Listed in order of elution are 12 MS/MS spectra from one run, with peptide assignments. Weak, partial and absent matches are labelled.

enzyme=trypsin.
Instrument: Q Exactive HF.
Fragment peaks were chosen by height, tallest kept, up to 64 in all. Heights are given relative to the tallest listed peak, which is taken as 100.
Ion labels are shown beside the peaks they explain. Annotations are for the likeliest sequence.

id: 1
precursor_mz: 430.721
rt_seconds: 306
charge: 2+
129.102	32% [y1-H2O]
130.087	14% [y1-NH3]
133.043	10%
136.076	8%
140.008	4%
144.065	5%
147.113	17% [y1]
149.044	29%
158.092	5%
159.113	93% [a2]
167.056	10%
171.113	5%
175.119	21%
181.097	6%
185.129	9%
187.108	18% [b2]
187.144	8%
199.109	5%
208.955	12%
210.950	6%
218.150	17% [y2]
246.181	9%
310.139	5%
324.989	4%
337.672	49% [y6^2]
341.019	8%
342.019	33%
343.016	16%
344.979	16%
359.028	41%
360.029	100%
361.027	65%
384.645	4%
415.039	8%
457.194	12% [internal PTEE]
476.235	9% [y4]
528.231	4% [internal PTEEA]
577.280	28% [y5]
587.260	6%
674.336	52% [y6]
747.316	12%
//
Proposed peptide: SVPTEEAK (0.90)

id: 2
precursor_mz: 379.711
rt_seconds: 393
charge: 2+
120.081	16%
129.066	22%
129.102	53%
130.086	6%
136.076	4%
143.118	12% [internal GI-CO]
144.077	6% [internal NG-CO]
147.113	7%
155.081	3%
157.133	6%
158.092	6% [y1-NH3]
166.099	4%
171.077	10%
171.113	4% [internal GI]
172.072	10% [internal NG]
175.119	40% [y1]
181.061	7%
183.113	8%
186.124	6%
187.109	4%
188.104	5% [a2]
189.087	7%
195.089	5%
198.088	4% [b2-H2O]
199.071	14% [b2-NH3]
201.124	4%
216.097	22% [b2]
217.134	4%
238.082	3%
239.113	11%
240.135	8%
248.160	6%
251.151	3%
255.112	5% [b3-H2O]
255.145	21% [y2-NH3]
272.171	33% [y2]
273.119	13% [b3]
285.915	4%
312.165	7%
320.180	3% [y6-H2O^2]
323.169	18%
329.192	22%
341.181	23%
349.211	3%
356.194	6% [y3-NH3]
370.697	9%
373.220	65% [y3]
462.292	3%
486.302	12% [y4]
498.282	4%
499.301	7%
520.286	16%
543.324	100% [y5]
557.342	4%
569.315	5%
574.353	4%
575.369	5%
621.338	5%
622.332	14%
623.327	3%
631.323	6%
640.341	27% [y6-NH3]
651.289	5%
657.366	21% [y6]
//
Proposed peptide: TNGITPR (0.95)

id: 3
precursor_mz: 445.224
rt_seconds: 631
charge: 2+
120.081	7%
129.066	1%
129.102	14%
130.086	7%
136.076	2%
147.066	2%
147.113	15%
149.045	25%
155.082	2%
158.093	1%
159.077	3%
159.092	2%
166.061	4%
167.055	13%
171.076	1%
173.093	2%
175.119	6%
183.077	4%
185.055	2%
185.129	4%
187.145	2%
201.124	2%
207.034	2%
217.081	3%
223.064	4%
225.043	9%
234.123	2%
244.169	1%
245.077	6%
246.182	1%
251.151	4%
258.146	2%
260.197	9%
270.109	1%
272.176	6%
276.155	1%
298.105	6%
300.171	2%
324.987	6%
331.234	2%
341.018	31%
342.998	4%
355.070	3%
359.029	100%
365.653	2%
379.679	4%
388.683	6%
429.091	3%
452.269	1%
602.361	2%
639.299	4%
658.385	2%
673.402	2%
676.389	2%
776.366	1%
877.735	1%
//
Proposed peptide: no reliable match

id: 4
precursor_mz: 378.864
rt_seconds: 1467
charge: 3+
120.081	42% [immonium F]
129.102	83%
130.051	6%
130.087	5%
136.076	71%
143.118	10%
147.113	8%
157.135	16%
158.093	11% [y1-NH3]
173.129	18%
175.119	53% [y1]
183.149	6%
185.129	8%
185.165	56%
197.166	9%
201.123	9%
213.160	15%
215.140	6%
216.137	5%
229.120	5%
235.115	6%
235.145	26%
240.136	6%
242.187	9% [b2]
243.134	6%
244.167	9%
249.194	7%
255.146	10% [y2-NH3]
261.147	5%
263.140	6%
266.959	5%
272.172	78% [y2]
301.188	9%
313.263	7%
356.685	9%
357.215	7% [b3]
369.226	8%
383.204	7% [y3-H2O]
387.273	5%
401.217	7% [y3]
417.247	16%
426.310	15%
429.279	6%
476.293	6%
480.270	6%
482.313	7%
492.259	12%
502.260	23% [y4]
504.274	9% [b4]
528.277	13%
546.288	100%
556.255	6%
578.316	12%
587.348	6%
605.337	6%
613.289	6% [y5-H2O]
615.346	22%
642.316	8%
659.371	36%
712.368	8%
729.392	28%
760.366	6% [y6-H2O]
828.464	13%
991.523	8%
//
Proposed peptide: KIDFETEPR (0.98)

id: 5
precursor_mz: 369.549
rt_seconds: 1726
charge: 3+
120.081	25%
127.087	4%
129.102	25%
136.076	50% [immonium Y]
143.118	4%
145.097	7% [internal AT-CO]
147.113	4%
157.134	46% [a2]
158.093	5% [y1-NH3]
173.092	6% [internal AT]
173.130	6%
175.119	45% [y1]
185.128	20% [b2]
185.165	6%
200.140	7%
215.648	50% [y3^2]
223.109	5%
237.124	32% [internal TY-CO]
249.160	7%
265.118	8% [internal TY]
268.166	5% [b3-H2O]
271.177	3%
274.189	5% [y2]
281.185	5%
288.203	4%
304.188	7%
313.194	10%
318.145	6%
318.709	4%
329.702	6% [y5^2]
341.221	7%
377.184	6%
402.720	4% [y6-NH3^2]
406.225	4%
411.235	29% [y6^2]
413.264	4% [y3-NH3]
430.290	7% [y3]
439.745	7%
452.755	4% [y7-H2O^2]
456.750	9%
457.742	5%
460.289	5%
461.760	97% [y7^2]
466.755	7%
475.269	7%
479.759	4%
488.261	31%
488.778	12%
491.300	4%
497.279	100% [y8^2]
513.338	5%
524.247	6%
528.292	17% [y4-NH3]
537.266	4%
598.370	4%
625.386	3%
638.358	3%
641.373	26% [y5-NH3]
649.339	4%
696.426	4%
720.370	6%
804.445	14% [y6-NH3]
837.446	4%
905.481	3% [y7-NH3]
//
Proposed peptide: LATYIDRVR (0.99)

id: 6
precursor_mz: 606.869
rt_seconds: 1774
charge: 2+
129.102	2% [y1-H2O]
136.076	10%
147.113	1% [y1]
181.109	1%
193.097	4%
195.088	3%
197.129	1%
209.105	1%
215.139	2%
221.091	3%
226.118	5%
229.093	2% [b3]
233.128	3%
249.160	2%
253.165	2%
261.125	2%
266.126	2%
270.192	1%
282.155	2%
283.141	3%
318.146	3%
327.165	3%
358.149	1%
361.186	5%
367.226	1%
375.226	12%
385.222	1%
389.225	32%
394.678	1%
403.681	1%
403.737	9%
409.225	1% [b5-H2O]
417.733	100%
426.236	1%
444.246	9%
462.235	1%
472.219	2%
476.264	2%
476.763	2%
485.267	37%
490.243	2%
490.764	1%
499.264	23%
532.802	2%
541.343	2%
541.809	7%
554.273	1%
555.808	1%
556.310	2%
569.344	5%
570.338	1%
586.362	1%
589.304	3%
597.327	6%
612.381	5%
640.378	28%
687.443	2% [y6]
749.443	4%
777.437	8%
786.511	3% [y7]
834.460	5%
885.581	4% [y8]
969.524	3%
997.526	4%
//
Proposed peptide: GNGVVVLAVEKK (0.65)

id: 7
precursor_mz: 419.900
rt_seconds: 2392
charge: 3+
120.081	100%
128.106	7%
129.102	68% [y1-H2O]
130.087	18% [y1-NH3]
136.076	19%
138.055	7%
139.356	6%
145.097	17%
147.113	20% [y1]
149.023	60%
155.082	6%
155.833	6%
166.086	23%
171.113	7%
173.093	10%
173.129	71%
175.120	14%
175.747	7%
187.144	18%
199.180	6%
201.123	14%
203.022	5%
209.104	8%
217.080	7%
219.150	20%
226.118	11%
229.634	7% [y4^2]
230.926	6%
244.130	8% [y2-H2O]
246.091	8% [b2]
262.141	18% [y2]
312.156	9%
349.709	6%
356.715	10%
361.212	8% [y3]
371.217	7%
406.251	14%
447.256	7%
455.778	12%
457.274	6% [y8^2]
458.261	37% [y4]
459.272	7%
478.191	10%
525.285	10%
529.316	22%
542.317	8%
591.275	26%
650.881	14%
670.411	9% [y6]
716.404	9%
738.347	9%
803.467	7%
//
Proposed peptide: MNVDKIVPVDK (0.98)

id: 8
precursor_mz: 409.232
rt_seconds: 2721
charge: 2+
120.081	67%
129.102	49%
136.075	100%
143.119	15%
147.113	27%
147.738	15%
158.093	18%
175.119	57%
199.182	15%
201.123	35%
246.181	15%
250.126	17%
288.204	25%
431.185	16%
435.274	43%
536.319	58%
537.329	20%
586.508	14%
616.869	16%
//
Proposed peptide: unidentified

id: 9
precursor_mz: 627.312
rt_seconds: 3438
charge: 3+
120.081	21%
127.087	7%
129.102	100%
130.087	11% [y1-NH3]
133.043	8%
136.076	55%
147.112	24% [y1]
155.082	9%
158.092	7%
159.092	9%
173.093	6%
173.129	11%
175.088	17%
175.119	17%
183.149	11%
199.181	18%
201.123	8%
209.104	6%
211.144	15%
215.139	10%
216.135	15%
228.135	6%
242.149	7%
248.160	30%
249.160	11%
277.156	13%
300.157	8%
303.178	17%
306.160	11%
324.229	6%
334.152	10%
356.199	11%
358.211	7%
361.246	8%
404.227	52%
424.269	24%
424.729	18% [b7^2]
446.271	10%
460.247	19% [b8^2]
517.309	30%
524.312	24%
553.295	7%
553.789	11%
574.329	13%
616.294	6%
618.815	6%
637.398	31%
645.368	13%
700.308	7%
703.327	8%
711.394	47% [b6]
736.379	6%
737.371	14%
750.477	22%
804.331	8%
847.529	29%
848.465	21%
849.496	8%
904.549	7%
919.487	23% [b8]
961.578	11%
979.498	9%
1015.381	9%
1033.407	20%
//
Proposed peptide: NLLQEIHADVVDEC[Carbamidomethyl]PK (0.30)

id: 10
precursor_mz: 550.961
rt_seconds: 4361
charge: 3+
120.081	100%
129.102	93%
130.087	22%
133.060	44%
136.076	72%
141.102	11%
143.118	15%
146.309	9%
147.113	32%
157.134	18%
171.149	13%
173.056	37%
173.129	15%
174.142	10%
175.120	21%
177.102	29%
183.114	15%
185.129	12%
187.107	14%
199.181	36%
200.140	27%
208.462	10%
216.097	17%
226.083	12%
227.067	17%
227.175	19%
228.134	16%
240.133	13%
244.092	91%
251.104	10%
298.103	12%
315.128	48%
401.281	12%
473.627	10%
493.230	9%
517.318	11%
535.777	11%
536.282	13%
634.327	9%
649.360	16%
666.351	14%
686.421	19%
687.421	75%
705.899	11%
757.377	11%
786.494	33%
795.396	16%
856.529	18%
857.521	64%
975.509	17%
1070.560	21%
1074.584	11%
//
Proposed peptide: no peptide assigned

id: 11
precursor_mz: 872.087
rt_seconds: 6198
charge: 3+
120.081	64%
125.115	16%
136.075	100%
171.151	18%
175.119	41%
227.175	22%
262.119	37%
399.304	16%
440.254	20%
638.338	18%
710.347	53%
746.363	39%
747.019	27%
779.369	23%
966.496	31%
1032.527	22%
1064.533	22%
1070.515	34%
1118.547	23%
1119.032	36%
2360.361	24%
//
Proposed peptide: unassigned

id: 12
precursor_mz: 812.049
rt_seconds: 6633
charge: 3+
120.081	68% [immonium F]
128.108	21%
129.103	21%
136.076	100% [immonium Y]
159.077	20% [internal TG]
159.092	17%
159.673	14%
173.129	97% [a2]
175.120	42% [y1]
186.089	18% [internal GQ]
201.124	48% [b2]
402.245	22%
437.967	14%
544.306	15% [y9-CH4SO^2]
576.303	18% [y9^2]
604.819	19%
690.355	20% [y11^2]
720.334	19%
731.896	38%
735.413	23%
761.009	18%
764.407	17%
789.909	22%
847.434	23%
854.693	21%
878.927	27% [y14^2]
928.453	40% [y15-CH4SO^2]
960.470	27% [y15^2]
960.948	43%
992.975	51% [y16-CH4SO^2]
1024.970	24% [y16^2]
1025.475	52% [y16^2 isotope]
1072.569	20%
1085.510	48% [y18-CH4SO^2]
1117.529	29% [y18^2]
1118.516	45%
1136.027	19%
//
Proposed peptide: VTGQEYDDFIDEFM[Oxidation]QAVVRR (0.90)